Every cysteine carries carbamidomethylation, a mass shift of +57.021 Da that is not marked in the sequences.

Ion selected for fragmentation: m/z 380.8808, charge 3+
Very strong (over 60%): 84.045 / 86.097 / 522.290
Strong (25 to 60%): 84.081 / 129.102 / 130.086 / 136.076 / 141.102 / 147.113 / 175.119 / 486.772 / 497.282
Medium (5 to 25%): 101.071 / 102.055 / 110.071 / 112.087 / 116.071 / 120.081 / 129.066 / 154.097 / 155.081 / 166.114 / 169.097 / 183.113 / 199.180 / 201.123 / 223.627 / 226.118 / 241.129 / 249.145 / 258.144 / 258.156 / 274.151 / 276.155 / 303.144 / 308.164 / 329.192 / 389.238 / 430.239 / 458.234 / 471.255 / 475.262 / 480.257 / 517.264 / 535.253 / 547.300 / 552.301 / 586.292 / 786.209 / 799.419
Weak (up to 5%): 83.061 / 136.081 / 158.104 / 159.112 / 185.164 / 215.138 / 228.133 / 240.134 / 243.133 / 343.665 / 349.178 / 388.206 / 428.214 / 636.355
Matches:
- PAGVYRPPGAR (prob. 99%)
PTMs: none
Precursor mass error: +0.5 ppm
Bond coverage: 5 of 10
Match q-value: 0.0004
Residues the ladder does not order: V4-R6, P7-A10
Annotation: 175.12 = y1, 497.28 = y5, 249.15 = y5++, 486.77 = y9++, 522.29 = y10++, 169.10 = b2, 226.12 = b3, 480.26 = y5-NH3, 636.36 = y6-NH3, 799.42 = y7-NH3, 141.10 = a2, 228.13 = int. AGV, 112.09 = imm. R-NH3, 136.08 = imm. Y

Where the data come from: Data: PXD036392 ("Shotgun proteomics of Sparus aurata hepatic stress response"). Source species: Sparus aurata. Recorded for this sample: material: liver; trial: hypoxia; time: 48 h. The digest was prepared with trypsin. Data acquired on Q Exactive.